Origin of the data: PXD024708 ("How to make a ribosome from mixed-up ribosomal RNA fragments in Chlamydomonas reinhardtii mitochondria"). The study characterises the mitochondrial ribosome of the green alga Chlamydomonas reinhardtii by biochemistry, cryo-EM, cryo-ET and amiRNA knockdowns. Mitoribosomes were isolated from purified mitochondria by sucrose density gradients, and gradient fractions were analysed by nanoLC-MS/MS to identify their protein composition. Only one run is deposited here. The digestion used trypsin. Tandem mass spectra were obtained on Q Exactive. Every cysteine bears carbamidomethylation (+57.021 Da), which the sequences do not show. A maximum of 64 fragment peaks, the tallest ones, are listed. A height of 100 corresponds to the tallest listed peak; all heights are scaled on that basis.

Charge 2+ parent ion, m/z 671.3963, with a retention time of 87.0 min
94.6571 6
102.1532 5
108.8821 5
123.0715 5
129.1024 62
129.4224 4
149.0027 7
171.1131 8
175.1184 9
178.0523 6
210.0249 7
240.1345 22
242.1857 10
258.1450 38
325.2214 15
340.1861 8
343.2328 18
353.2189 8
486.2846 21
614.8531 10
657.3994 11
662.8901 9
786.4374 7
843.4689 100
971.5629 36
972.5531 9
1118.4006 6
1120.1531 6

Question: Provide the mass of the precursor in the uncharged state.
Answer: 1340.778 Da. Working: subtract the proton mass 1.00728 from the m/z, then multiply by 2.

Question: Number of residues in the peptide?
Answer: 12 residues.

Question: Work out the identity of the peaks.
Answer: 175.1184: y1; 657.3994: y5; 786.4374: y6; 843.4689: y7; 971.5629: y8; 486.2846: y8^2+; 614.8531: y11^2+; 171.1131: b2; 258.1450: b3; 240.1345: b3-18; 353.2189: b4-18; 662.8901: precursor-17^2+; 242.1857: int. LK

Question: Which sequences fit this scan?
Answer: LGSLKGELQQLR - 0.99

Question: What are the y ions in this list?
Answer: y1, y5, y6, y7, y8 and y11.

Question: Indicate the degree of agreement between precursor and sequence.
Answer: The m/z calculates to 671.3961, so the error is +0.3 ppm.

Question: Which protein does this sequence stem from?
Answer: Uncharacterized protein (CHLRE_14g617900v5, A8HNX3), residues 21 to 32.

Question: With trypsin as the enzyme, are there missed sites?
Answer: The count is 1, after K5.